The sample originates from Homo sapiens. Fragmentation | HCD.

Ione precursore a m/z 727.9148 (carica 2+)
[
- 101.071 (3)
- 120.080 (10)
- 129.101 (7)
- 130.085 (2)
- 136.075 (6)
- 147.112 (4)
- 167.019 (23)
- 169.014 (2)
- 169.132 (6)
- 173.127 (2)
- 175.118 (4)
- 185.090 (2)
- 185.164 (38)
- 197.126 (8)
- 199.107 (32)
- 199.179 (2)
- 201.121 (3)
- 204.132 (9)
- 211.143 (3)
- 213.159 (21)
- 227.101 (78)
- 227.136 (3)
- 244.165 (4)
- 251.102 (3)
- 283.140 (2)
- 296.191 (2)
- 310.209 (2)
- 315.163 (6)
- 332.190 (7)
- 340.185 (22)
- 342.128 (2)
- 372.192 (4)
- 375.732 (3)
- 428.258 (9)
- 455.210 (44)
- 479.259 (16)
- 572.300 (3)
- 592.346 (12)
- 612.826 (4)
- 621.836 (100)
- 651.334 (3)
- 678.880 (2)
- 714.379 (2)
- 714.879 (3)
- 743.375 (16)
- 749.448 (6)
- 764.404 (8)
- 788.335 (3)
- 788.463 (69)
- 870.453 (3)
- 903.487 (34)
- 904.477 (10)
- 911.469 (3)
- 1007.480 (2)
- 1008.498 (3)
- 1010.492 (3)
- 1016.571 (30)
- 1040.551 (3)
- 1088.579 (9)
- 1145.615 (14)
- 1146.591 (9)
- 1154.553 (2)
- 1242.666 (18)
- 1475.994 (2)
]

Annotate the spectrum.
147.112,y(1) +K
204.132,y(2) +G
332.190,y(3) +Q
479.259,y(4) +F
592.346,y(5) +L
788.463,y(7) +PV
903.487,y(8) +D
1016.571,y(9) +I
1145.615,y(10) +E
1242.666,y(11) +P
621.836,y(11)++
213.159,b(2) +VL
310.209,b(3) +P
129.101,y(1)-H2O
130.085,y(1)-NH3
315.163,y(3)-NH3
612.826,y(11)-H2O++
185.164,a(2)
169.132,PV-CO internal
197.126,PV internal
199.107,PE-CO internal
211.143,LP internal
227.101,PE internal
340.185,LPE internal
455.210,PEID internal
651.334,PEIDPV internal
101.071,Imm-Q
120.080,Imm-F

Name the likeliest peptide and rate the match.
VLPEIDPVLFQGK (99%)

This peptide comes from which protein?
N-acetyl-D-glucosamine kinase (NAGK, Q9UJ70), residues 249 to 261.

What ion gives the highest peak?
The ion at m/z 621.836 is y(11)++, corresponding to the last 11 residues (PEIDPVLFQGK), charge 2+.

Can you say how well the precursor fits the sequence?
Calculation gives m/z 727.9163, hence an error of -2.1 ppm.